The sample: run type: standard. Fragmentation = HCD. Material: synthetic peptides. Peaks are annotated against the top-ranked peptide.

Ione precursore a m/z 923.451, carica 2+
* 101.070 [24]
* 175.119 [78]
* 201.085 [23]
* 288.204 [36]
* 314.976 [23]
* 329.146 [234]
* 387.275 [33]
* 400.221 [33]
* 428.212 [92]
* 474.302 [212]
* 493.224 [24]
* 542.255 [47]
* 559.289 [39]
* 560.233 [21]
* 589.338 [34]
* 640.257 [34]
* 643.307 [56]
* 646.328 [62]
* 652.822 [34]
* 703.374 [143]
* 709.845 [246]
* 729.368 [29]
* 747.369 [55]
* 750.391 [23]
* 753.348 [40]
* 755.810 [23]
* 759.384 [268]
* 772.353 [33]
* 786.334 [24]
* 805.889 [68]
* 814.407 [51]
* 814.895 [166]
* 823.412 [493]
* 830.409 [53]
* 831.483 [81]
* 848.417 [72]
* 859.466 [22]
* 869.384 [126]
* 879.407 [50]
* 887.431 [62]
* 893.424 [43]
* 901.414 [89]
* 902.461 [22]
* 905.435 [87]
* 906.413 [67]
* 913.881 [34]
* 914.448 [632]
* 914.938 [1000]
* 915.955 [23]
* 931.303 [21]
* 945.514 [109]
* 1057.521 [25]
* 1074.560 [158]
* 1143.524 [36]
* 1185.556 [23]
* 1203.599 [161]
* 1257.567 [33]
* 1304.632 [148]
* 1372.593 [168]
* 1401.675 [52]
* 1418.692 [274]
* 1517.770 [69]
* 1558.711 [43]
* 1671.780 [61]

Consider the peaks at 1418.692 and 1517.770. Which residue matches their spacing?
That is a gap of 99.078, so it matches valine (V) (residue mass 99.068).

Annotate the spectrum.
{"precursor-NH3++": 914.94, "precursor-H2O++": 914.45, "y14++": 823.41, "y12+": 1418.69, "y13++": 759.38, "y12++": 709.85, "b3+": 329.15, "y4+": 474.30, "b12+": 1372.59, "y14-NH3++": 814.90, "y10+": 1203.60, "y9+": 1074.56, "y11+": 1304.63, "y6+": 703.37, "y8+": 945.51, "b4+": 428.21, "y7+": 831.48, "y1+": 175.12, "y13+": 1517.77, "b15+": 1671.78, "b6+": 643.31, "y12-NH3+": 1401.68, "y14-H2O++": 814.41, "y15-NH3++": 879.41, "b5+": 542.26, "b14+": 1558.71, "y2+": 288.20, "b10+": 1143.52, "y5+": 589.34, "y11++": 652.82, "b7+": 772.35, "y3+": 387.28, "b11+": 1257.57, "a4+": 400.22, "y9-NH3+": 1057.52, "Imm-Q": 101.07, "b2+": 201.09}

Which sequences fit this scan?
AEQVNTEENKNDSVLR
Certainty: 0.99

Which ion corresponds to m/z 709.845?
The annotation at m/z 709.845 is y12++, which stands for the last 12 residues (NTEENKNDSVLR), charge 2+.

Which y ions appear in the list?
y1, y2, y3, y4, y5, y6, y7, y8, y9, y10, y11, y12, y13 and y14.

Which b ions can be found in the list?
b2, b3, b4, b5, b6, b7, b10, b11, b12, b14 and b15.